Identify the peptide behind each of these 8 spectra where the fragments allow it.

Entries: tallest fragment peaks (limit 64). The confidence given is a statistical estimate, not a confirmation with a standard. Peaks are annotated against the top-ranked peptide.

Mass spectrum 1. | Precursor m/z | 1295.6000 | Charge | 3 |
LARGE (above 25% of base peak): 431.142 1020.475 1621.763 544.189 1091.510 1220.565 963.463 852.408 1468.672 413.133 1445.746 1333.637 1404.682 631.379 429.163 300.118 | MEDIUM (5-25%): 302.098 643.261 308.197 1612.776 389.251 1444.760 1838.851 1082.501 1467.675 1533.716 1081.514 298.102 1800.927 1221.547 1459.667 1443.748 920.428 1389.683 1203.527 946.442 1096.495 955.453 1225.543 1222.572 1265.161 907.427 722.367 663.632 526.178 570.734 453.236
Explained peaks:
y3+ +TLR: 389.25
y5+ +LE: 631.38
y8+ +GC[Carbamidomethyl]D: 963.46
y9+ +G: 1020.48
y10+ +A: 1091.51
y11+ +E: 1220.57
y12+ +L: 1333.64
y13+ +A: 1404.68
y14+ +E: 1533.72
y30++: 1621.76
b3+ +[Acetyl]-AEG: 300.12
b4+ +E: 429.16
b5+ +D: 544.19
b6+ +V: 643.26
y8-NH3+: 946.44
y11-NH3+: 1203.53
y27-NH3++: 1459.67
y30-H2O++: 1612.78
b5-H2O+: 526.18
internal GED: 302.10
internal PPL: 308.20
internal EGED: 431.14
Candidates:
- [Acetyl]-AEGEDVPPLPTSSGDGWEKDLEEALEAGGC[Carbamidomethyl]DLETLR (0.90)
Mods: acetylation on the N-terminus and carbamidomethylation on C30 | Order not fixed by the main ion series: A1-G3, P7-E22, G29-D31, L32-E33, T34-R36

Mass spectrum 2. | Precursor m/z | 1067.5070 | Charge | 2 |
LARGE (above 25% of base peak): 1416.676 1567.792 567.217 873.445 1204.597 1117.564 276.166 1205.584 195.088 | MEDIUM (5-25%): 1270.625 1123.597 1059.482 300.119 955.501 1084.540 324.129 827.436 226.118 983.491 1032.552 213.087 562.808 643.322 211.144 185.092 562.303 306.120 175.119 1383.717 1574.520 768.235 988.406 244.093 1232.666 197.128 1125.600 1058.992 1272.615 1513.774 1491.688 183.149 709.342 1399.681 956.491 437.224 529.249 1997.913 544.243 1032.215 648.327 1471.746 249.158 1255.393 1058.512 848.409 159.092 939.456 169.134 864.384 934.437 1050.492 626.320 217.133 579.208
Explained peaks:
y1+ +R: 175.12
y5+: 643.32
y7+ +AL: 827.44
y8+ +Q: 955.50
y9+ +E: 1084.54
y10+ +W: 1270.63
y11+ +L: 1383.72
y13+ +PS: 1567.79
b2+ +HG: 195.09
b3+ +E: 324.13
b5+ +QD: 567.22
b8+ +PSL: 864.38
b13+: 1491.69
b3-H2O+: 306.12
prec-NH3++: 1058.99
internal DPS: 300.12
imm. W: 159.09
Candidates:
- HGEQDPSLWEQALSYFAR (0.99)
Mods: none | Order not fixed by the main ion series: H1-G2, Q4-D5, P6-S7, A12-L13, S14-A17

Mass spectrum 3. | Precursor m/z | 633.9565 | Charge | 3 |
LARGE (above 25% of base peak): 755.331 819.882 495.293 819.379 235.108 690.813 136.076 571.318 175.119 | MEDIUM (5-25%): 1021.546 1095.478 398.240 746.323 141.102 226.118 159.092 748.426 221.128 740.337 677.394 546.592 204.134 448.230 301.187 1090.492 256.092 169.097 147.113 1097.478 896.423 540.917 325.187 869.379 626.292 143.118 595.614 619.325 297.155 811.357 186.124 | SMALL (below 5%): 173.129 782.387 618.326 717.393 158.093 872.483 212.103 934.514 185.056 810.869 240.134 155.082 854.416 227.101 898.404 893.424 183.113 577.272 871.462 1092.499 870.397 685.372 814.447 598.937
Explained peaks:
y1+ +R: 175.12
y3+ +SW: 448.23
y4+ +E: 577.27
y5+ +Y: 740.34
y6+ +E: 869.38
y8+ +PE: 1095.48
y9++ +R: 626.29
y10++ +E: 690.81
y11++ +E: 755.33
y12++ +K: 819.38
y12+++: 546.59
y13+++ +F: 595.61
y1-NH3+: 158.09
y11-H2O++: 746.32
y12-NH3++: 810.87
a2+: 235.11
internal PE: 227.10
imm. Y: 136.08
imm. W: 159.09
y12++ iso1: 819.88
Candidates:
- DFKEERPEEYESWR (0.99)
Mods: none | Order not fixed by the main ion series: P7-E8, S12-W13

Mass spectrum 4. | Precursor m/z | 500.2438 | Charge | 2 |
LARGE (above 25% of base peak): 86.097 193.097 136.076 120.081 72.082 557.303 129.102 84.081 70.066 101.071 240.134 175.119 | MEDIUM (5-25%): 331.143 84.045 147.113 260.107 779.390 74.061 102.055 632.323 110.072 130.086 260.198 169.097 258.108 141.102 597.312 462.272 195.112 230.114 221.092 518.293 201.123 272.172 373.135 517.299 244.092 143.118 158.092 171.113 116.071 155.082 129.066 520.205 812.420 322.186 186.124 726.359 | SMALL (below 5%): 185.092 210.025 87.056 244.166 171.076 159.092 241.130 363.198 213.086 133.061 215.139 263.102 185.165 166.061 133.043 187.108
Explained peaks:
y1+ +K: 147.11
y2+ +L: 260.20
y4+ +QE: 517.30
y5+ +D: 632.32
y6+ +F: 779.39
b2+ +GY: 221.09
y1-H2O+: 129.10
y1-NH3+: 130.09
a2+: 193.10
internal QE-CO: 230.11
internal DQ: 244.09
internal QE: 258.11
internal FD: 263.10
internal DQE: 373.14
internal FDQE: 520.21
imm. E-H2O: 84.05
imm. K-NH3: 84.08
imm. L/I: 86.10
imm. Q: 101.07
imm. E: 102.06
imm. F: 120.08
imm. Y: 136.08
Candidates:
- GYFDQELK (0.98)
Mods: none | Order not fixed by the main ion series: G1-Y2, Q5-E6

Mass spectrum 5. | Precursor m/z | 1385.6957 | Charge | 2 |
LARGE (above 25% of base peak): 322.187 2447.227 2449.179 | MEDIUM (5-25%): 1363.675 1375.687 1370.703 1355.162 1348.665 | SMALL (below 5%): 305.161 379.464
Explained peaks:
y12+: 1363.68
b3+ +HAI: 322.19
b23+: 2449.18
y2-NH3+: 305.16
Candidates:
- HAIGNRKGC[Carbamidomethyl]GEQVLSSVSENVEPFR (0.60)
- another sequence or form (0.40)

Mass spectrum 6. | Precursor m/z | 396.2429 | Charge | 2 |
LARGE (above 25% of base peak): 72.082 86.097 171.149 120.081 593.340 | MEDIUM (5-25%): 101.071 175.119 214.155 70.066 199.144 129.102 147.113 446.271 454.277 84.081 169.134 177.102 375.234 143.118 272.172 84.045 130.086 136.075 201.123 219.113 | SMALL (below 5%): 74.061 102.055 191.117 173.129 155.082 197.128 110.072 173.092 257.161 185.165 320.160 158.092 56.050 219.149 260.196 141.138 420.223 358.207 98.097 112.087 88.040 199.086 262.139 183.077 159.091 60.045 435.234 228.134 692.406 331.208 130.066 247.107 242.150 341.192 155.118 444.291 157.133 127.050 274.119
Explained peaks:
y1+ +R: 175.12
y3+ +TV: 375.23
y4+ +A: 446.27
y5+ +F: 593.34
y6+ +V: 692.41
b2+ +VV: 199.14
y1-NH3+: 158.09
y2-NH3+: 257.16
y3-NH3+: 358.21
a2+: 171.15
internal AT-H2O: 155.08
internal AT: 173.09
internal TV-CO: 173.13
internal FA-CO: 191.12
internal TV: 201.12
internal FA: 219.11
internal FAT: 320.16
imm. V: 72.08
imm. T: 74.06
imm. R-NH3: 112.09
imm. F: 120.08
Candidates:
- VVFATVR (0.99)
Mods: none | Order not fixed by the main ion series: T5-V6

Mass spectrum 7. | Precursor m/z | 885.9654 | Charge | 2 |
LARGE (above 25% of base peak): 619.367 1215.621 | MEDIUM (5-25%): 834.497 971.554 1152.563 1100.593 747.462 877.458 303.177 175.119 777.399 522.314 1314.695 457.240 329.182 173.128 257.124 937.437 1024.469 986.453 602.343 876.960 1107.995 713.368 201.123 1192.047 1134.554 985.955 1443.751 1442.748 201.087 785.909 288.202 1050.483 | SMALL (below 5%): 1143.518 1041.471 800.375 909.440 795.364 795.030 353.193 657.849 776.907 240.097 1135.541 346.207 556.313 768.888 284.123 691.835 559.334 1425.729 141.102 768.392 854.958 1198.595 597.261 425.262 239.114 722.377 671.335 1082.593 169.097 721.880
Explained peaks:
y1+ +R: 175.12
y2+ +L: 288.20
y3+ +H: 425.26
y4+ +P: 522.31
y5+ +P: 619.37
y6+ +K: 747.46
y7+ +S: 834.50
y8+ +H: 971.55
y9+ +E: 1100.59
y10+ +D: 1215.62
y11+ +V: 1314.70
y11++: 657.85
y12+ +Q: 1442.75
y12++: 721.88
y13++ +Q: 785.91
b2+ +SL: 201.12
b3+ +Q: 329.18
b4+ +Q: 457.24
b5+ +V: 556.31
b6+ +D: 671.34
b7+ +E: 800.38
b8+ +H: 937.44
b9+ +S: 1024.47
b10+ +K: 1152.56
y5-NH3+: 602.34
y9-H2O+: 1082.59
y10-NH3+: 1198.60
y12-NH3+: 1425.73
y12-NH3++: 713.37
y13-H2O++: 776.91
y13-NH3++: 777.40
b10-H2O+: 1134.55
b10-NH3+: 1135.54
a2+: 173.13
a8+: 909.44
prec-H2O++: 876.96
prec-NH3++: 877.46
internal QQ: 257.12
internal HSK: 353.19
y12++ iso1: 722.38
y12+ iso1: 1443.75
Candidates:
- SLQQVDEHSKPPHLR (0.99)
Mods: none | Order not fixed by the main ion series: S1-L2

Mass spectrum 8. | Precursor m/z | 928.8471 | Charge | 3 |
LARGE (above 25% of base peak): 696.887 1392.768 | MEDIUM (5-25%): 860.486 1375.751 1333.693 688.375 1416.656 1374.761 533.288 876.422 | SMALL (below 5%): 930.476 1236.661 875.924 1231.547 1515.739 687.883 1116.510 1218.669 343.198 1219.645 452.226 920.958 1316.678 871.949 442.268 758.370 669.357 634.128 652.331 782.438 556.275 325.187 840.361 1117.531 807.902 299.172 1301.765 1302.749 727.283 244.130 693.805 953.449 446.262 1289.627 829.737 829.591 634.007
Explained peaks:
y10++: 533.29
b12+: 1392.77
b12++: 696.89
b15++ +TII: 860.49
y13-NH3+: 1375.75
b6-NH3+: 669.36
b12-H2O+: 1374.76
b12-H2O++: 687.88
b12-NH3++: 688.38
Candidates:
- ARVKAC[Carbamidomethyl]YIM[Oxidation]IGLTIIAC[Carbamidomethyl]FAVIVSAK (0.25)
- RPPILEDYVHVTSTEGVRAYLVLR selected as M+1 (0.05)
- another sequence or form (0.70)
Different peptides fit this precursor.

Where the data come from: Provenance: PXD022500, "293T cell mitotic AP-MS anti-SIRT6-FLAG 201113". Source organism: Homo sapiens. Conditions of this sample: strain: HEK293T; material: cells; treatment: paclitaxel (mitotic arrest); time: mitosis; medium: DMEM with 10% fetal bovine serum; extract: anti-FLAG immunoprecipitation, in-gel digest. Digestion: trypsin. Fragmentation: HCD; instrument: Q Exactive HF.